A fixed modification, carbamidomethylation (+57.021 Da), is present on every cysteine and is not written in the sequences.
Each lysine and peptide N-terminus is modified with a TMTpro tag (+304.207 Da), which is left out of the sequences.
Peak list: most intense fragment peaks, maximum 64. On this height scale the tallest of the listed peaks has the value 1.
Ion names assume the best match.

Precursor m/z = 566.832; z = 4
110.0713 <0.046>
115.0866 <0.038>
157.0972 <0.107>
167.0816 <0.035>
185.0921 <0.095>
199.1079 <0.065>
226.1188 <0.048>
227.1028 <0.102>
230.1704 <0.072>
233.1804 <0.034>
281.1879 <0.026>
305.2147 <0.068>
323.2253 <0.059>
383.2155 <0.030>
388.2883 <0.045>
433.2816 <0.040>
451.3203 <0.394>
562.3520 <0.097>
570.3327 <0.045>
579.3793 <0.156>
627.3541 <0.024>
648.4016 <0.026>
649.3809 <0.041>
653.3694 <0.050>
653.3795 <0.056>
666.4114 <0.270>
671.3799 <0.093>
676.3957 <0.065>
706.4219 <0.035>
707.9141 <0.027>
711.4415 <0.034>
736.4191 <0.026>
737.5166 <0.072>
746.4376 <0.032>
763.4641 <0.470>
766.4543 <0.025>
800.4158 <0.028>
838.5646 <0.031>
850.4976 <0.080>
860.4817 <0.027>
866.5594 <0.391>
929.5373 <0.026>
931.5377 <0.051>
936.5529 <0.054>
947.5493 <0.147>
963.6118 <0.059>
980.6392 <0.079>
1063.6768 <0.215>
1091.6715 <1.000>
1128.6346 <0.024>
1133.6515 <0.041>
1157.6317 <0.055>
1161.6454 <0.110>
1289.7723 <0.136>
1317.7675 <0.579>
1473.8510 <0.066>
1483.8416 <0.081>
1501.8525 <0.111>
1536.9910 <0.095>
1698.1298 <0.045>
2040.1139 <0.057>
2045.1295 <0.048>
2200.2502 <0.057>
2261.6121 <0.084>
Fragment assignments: 157.0972 int. PS-CO | 167.0816 int. PS-H2O | 185.0921 int. PS | 199.1079 int. EP-CO | 226.1188 int. PQ | 227.1028 int. EP | 305.2147 tag ion | 451.3203 y1 | 562.3520 y2-NH3 | 579.3793 y2 | 648.4016 y3-H2O | 649.3809 y3-NH3 | 666.4114 y3 | 707.9141 b7++ | 737.5166 b1 | 746.4376 y4-NH3 | 763.4641 y4 | 838.5646 a2 | 850.4976 y5 | 866.5594 b2 | 929.5373 y6-H2O | 947.5493 y6 | 963.6118 b3 | 1063.6768 a4 | 1091.6715 b4 | 1289.7723 a6 | 1317.7675 b6 | 1473.8510 a8 | 1483.8416 b8-H2O | 1501.8525 b8
Candidate peptides:
- KEPQPEPSPSQK: 0.99
PTMs: only the fixed ones
Formula: C82[13C]21H169N19[15N]6O30
Monoisotopic mass: 2263.2994 Da
Bonds covered: 10 of 11
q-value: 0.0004
Residues the ladder does not order: P5-E6

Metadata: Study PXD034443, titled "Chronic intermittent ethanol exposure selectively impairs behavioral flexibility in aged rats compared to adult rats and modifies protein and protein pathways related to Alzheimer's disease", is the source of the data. The sample was sourced from Rattus norvegicus. Sample conditions: material: hippocampus; time: young adult (8 weeks old at start); tmt mix: ethanol gavage and water gavage rats; fraction: 4. Proteins were cut into peptides with trypsin. The mass spectrometer was Q Exactive HF.